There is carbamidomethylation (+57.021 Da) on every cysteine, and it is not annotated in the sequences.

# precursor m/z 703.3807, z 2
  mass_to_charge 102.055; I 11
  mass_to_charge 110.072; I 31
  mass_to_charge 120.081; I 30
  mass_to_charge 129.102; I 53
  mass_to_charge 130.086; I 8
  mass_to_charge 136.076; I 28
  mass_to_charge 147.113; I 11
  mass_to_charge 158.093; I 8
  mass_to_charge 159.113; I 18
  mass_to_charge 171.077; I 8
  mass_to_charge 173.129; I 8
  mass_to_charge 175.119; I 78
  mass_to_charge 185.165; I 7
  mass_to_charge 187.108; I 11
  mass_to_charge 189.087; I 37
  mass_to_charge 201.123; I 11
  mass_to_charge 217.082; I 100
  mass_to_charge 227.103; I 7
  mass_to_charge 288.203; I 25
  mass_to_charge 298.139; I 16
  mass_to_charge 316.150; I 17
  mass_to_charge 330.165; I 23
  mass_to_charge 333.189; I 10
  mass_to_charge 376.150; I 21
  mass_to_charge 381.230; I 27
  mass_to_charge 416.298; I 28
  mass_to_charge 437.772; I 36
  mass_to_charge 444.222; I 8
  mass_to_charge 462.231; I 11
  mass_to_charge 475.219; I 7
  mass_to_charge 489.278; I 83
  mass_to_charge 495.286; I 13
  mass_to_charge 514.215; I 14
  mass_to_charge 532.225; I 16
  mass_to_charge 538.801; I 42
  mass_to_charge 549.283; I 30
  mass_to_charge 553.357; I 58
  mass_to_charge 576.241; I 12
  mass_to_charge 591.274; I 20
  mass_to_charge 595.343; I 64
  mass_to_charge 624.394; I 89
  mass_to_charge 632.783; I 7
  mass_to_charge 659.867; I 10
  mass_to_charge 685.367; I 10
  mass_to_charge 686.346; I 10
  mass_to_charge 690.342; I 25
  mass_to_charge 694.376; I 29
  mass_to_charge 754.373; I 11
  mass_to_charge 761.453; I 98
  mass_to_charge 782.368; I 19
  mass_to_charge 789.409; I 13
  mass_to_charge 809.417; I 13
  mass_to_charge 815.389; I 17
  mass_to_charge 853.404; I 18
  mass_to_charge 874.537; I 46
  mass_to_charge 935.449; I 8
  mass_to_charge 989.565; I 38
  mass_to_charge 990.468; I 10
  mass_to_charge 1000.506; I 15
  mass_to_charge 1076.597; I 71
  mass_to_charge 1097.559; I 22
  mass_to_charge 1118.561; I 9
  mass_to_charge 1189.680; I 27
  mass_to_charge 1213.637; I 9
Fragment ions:
- y1, 175.12
- y2, 288.20
- y3, 416.30
- y4, 553.36
- y5, 624.39
- y6, 761.45
- y6^2, 381.23
- y7, 874.54
- y7^2, 437.77
- y8, 989.57
- y8^2, 495.29
- y9, 1076.60
- y9^2, 538.80
- y10, 1189.68
- y10^2, 595.34
- y11^2, 659.87
- b2, 217.08
- b3, 330.17
- b5, 532.23
- b7, 782.37
- b8, 853.40
- b9, 990.47
- b10, 1118.56
- y1-NH3, 158.09
- b5-H2O, 514.22
- b11-H2O, 1213.64
- a2, 189.09
- a7, 754.37
- p-H2O^2, 694.38
- int. LS-CO, 173.13
- int. LS, 201.12
- int. LSD-H2O, 298.14
- int. LSD, 316.15
- Imm-E, 102.06
- Imm-H, 110.07
Assignment: SELSDLHAHKLR
Confidence: confident
Lower-ranked matches: n/a
PTMs: none | Chemical formula: C60H100N20O19 | Calculated monoisotopic mass: 1404.7474 Da | Error: -0.4 ppm | Share of listed intensity explained: 69% | Cleavages seen: 11 of 11 | Taxon: Bos taurus | Neutral mass: 1404.747 Da

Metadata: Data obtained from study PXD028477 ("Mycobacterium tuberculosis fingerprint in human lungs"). Species listed for the study: Homo sapiens and Mycobacterium tuberculosis H37Rv. The sample: material: exhaled breath condensate; extract: total protein, trypsin digest. Digest: trypsin. Spectra were acquired on Q Exactive HF-X.